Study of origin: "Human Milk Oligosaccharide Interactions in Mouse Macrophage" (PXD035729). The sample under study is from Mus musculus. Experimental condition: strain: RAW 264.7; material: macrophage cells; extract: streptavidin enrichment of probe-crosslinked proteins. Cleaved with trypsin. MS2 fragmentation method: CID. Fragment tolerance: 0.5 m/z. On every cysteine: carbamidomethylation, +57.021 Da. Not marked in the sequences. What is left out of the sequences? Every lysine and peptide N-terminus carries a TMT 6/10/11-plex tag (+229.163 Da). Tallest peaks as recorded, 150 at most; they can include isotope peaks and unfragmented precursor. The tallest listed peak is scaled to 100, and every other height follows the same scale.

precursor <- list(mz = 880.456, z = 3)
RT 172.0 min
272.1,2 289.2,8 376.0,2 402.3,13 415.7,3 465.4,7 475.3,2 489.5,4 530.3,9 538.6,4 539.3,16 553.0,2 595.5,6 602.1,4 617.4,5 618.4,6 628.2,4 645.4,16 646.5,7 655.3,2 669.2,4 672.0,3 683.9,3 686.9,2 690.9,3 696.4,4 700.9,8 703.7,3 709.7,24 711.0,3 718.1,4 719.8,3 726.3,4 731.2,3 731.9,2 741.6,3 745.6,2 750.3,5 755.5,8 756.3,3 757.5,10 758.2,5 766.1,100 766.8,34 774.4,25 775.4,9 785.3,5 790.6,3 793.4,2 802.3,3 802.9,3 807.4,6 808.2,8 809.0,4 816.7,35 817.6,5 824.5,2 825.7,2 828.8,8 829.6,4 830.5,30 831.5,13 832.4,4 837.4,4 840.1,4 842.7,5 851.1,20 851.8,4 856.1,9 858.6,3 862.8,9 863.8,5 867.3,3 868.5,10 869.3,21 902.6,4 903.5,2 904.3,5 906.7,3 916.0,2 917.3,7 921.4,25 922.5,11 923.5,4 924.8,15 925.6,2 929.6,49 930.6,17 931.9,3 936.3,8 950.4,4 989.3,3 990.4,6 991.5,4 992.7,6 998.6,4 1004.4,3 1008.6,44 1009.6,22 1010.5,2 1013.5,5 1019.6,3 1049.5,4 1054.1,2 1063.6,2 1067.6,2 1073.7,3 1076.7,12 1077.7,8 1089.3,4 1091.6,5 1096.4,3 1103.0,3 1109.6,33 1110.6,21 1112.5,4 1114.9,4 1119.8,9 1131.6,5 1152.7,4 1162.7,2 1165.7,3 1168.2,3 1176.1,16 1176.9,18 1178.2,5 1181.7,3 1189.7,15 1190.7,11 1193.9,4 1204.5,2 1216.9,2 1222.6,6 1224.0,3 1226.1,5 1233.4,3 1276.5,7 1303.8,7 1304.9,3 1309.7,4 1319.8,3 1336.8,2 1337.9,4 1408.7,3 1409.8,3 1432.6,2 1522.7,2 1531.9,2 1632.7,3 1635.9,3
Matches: {"SDADLVVFLNNLTSFEDQLNR": "99%"}
Calculated mass: 2638.3442 Da
Matched intensity: 55%
Precursor neutral mass: 2638.346 Da
Residues the ladder does not order: S1-D4, L5-V6, N20-R21
Peak labels: y3+ at 402.3; y4+ at 530.3; y5+ at 645.4; y6+ at 774.4; y7+ at 921.4; y8+ at 1008.6; y9+ at 1109.6; y10+ at 1222.6; y14++ at 856.1; b4+ at 618.4; b6+ at 830.5; b7+ at 929.6; b8+ at 1076.7; b9+ at 1189.7; b10+ at 1303.8; b11++ at 709.7; b12++ at 766.1; b13++ at 816.7; b18++ at 1119.8; b19++ at 1176.1; y9-H2O+ at 1091.6; b14-H2O++ at 851.1; b15-H2O++ at 924.8; a3+ at 475.3; y5+ M+1 at 646.5; y6+ M+1 at 775.4; b6+ M+1 at 831.5; y7+ M+1 at 922.5; b7+ M+1 at 930.6; y8+ M+1 at 1009.6; b8+ M+1 at 1077.7; y9+ M+1 at 1110.6; b9+ M+1 at 1190.7; b10+ M+1 at 1304.9